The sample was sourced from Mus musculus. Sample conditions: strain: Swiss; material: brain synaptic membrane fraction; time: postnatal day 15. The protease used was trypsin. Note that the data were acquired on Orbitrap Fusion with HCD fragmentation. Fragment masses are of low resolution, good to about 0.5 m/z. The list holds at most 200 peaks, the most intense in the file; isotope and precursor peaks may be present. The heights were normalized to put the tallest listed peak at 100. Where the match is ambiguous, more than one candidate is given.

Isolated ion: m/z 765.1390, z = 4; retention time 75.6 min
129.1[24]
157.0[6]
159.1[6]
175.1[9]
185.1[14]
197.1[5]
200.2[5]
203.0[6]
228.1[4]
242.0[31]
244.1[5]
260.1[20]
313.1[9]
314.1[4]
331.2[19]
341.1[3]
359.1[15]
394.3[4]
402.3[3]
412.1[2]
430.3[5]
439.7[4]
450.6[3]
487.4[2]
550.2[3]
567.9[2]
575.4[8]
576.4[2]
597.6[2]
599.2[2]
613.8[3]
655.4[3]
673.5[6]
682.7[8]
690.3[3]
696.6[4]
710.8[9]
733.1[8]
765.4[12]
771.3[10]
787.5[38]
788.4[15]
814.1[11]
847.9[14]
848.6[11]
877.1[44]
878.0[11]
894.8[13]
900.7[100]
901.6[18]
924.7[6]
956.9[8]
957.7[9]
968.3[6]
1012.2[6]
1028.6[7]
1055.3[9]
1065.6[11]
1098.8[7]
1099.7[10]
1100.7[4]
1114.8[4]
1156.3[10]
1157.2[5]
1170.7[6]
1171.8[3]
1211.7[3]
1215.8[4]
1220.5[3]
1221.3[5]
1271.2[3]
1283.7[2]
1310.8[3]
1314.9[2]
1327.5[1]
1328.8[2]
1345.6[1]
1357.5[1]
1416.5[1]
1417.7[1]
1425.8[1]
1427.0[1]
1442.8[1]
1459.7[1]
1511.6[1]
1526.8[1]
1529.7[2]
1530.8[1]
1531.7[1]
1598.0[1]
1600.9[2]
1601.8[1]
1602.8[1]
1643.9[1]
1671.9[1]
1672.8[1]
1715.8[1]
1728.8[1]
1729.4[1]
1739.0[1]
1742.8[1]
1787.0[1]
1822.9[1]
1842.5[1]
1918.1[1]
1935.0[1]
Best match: DSGVASTEDSSSSHITAAALAAKIPDSIISR (prob. 99%)
Modifications: none | Calculated mass: 3056.5262 Da | Mass error: +0.2 ppm | Explained intensity: 63% | Cleavages seen: 19 of 30 | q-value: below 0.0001
Marked peaks: y1 or a2 (175.1), b2-H2O (185.1), b2 (203.0), b3-H2O (242.0), y2-H2O (244.1), b3 (260.1), a4 (331.2), b4 (359.1), y7++ (394.3), a5 (402.3), b5 (430.3), y5 (575.4), y5 iso1 (576.4), y6 (690.3), y22+++ (733.1), y23+++ (771.3), y7 (787.5), y7 iso1 (788.4), y24+++ (814.1), y25+++ (847.9), y26+++ (877.1), y27+++ or y8 (900.7), y18++ (924.7), y19++ (968.3), y9 (1028.6), y21++ (1055.3), y22++ (1098.8), y10 (1099.7), y10 iso1 (1100.7), y23++ (1156.3), y11 (1170.7), y11 iso1 (1171.8), y24-H2O++ (1211.7), y24++ (1220.5), y25++ (1271.2), y12 (1283.7), y16 (1598.0)